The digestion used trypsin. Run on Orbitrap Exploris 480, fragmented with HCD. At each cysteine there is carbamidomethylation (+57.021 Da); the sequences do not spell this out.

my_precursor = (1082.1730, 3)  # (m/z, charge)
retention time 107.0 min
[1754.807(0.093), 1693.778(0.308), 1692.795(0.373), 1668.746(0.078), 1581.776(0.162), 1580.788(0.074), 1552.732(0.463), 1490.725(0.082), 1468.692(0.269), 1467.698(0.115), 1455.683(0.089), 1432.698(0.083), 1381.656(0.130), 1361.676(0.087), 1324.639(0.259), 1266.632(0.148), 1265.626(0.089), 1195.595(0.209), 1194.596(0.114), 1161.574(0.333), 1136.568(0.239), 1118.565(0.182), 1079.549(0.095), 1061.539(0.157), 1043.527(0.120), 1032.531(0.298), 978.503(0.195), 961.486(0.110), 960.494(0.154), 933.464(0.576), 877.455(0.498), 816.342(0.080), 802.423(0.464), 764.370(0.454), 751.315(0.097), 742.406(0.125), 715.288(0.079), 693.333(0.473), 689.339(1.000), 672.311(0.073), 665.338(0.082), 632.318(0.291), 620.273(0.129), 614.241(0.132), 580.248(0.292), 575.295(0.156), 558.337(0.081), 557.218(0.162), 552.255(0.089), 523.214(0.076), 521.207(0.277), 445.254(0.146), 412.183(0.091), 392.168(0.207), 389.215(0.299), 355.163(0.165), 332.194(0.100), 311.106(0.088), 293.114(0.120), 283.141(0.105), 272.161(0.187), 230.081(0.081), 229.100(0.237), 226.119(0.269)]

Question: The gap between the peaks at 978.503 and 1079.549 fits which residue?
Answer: Gap of 101.046 observed, consistent with residue mass 101.048 for threonine (T).

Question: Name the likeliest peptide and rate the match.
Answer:
  AANDAHIALTTGPQESDPMYEVMIGGWGNAK, firm

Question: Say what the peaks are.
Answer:
  226.119 int. PQ
  229.100 int. PM
  283.141 int. GPQ
  293.114 int. YE
  332.194 y3
  355.163 int. PQE
  389.215 y4
  392.168 int. PMY
  412.183 int. GPQE
  521.207 int. PMYE
  552.255 a6
  557.218 int. PQESD
  575.295 y5
  580.248 b6
  620.273 int. PMYEV
  632.318 y6
  665.338 a7
  672.311 y7-17
  689.339 y7
  693.333 b7
  751.315 int. PMYEVM
  764.370 b8
  802.423 y8
  877.455 b9
  933.464 y9
  960.494 b10-18
  978.503 b10
  1032.531 y10
  1061.539 b11-18
  1079.549 b11
  1118.565 b12-18
  1136.568 b12
  1161.574 y11
  1324.639 y12
  1361.676 b14
  1455.683 y13
  1490.725 b15
  1552.732 y14
  1692.795 b17
  1754.807 y16

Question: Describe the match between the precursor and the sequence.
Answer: theoretical_mz=1082.1728; error=+0.2 ppm.

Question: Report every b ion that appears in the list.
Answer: b6, b7, b8, b9, b10, b11, b12, b14, b15 and b17.

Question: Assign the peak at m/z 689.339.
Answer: The ion at m/z 689.339 is y7, corresponding to the last 7 residues (GGWGNAK), charge 1+.